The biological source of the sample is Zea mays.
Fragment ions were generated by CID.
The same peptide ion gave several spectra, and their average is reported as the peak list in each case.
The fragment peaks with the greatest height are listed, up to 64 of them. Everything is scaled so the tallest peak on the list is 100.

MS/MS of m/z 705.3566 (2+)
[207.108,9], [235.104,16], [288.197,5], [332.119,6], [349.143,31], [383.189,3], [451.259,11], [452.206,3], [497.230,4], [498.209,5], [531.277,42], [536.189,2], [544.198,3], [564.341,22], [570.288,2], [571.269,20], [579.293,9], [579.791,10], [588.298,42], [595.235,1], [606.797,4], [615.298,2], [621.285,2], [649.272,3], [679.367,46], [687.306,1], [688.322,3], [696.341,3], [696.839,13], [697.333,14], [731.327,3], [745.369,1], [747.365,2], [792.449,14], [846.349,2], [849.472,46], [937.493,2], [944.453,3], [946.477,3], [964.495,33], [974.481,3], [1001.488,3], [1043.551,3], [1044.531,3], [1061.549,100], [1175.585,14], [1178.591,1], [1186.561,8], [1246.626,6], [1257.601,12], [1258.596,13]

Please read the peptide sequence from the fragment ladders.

The 2+ precursor at m/z 705.3566 corresponds to a neutral mass of 1408.699 Da.

y ladder, read from the C-terminal end, beginning with water plus a proton (19.018):
y2 288.197: +269.179 = possibly L/I + R
y3 451.259: +163.062 = Y
y4 564.341: +113.082 = L/I
y5 679.367: +115.026 = D
y6 792.449: +113.082 = L/I
y7 849.472: +57.023 = G
y8 964.495: +115.023 = D
y9 1061.549: +97.054 = P
y10 1175.585: +114.036 = N
y11 1246.626: +71.041 = A
Subtracting the last y ion from MH+: 163.08 = Y

b series, reading in from the N-terminus, initial value a proton (1.007):
b2 235.104: +234.097 = possibly A + Y, or F + S, or H + P
b3 349.143: +114.039 = N
b 731.327: +382.184 = residues left unassigned
b 846.349: +115.022 = D

These singly charged ions give only part of the sequence: YANPDGLDLY[gap 269.179]. Each L may be isoleucine.

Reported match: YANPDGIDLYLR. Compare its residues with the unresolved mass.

The gap of 269.179 is LR, calculated 269.185.
Its calculated mass is 1408.699 Da, and the precursor gives 1408.699.

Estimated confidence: near certain, 99%
Matched peaks:
| m/z | ion |
|---|---|
| 207.108 | a(2) |
| 235.104 | b(2) |
| 288.197 | y(2) |
| 332.119 | b(3)-NH3 |
| 349.143 | b(3) |
| 383.189 | internal PDGI |
| 451.259 | y(3) |
| 498.209 | internal PDGID |
| 531.277 | y(9)²⁺ |
| 544.198 | b(5)-NH3 |
| 564.341 | y(4) |
| 579.293 | y(10)-H2O²⁺ |
| 579.791 | y(10)-NH3²⁺ |
| 588.298 | y(10)²⁺ |
| 615.298 | y(11)-NH3²⁺ |
| 679.367 | y(5) |
| 696.341 | p-H2O²⁺ |
| 696.839 | p-NH3²⁺ |
| 697.333 | p-NH3²⁺ 13C |
| 731.327 | b(7) |
| 792.449 | y(6) |
| 846.349 | b(8) |
| 849.472 | y(7) |
| 946.477 | y(8)-H2O |
| 964.495 | y(8) |
| 1044.531 | y(9)-NH3 |
| 1061.549 | y(9) |
| 1175.585 | y(10) |
| 1246.626 | y(11) |